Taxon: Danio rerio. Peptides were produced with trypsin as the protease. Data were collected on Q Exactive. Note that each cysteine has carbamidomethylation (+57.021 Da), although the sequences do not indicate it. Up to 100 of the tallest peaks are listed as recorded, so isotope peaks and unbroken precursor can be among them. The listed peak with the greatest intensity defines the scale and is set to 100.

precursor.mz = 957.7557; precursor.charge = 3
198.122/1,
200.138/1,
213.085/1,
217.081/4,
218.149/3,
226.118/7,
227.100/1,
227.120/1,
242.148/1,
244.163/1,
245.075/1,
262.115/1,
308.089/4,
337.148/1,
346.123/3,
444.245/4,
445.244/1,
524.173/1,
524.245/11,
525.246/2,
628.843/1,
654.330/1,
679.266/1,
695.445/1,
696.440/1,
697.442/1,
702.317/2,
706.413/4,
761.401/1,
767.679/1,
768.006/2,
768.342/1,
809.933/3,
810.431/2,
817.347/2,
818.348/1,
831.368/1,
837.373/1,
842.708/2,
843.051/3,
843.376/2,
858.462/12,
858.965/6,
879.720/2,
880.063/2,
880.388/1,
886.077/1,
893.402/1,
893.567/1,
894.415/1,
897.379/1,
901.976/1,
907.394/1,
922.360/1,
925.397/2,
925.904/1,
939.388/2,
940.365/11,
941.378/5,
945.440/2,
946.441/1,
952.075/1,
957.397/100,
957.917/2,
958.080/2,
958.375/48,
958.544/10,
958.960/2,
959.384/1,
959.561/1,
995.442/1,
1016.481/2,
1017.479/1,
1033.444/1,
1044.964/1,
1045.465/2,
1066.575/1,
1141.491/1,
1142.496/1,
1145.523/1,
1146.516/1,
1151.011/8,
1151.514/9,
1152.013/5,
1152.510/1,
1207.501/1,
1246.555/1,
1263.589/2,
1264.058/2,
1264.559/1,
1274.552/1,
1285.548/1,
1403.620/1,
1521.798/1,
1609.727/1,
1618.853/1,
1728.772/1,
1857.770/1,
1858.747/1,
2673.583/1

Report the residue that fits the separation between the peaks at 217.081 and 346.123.
A gap of 129.042 fits glutamate (E), residue mass 129.043.

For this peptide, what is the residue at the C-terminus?
The residue is lysine (K).

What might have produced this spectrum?
TDEPQPDVKEEAEEEEAKDEEPEAK
Confidence: firm

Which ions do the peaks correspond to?
218.149 y2, 444.245 y4, 702.317 y6, 817.347 y7, 945.440 y8, 1016.481 y9, 1145.523 y10, 1274.552 y11, 1403.620 y12, 995.442 y17 2+, 1044.964 y18 2+, 1151.011 y20 2+, 1263.589 y22 2+, 842.708 y22 3+, 217.081 b2, 346.123 b3, 200.138 y2-H2O, 1142.496 y20-NH3 2+, 1141.491 b20-NH3 2+, 952.075 precursor-NH3 3+, 445.244 y4 M+1, 818.348 y7 M+1, 946.441 y8 M+1, 1017.479 y9 M+1, 1045.465 y18 2+ M+1, 1146.516 y10 M+1, 1151.514 y20 2+ M+1, 1152.013 y20 2+ M+2, 1152.510 y20 2+ M+3